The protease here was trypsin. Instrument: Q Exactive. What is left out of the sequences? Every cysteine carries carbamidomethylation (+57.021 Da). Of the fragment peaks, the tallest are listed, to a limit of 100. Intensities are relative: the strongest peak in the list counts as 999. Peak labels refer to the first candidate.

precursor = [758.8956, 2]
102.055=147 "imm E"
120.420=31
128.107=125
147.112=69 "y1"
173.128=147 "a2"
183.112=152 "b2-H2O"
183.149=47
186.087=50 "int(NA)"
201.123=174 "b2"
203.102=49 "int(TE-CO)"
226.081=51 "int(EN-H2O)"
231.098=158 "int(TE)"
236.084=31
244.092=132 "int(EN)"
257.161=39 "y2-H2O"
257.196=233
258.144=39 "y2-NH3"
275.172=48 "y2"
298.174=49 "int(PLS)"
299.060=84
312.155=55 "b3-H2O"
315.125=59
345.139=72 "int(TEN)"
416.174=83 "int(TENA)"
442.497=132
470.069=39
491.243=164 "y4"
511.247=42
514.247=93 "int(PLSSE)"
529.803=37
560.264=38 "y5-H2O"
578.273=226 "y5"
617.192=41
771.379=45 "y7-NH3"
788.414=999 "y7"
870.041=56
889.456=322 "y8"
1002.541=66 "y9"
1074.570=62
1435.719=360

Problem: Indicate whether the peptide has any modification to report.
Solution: No modification to report.

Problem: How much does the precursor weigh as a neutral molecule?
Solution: Mass (neutral) 1515.777 Da, computed as (m/z − 1.00728) × 2.

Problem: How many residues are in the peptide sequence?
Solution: The peptide is 14 residues long.

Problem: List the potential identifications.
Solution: VTENALTPLSSEQK
Chance of being right: 0.99

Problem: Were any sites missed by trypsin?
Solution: No missed cleavages.

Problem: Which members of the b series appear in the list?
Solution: b2.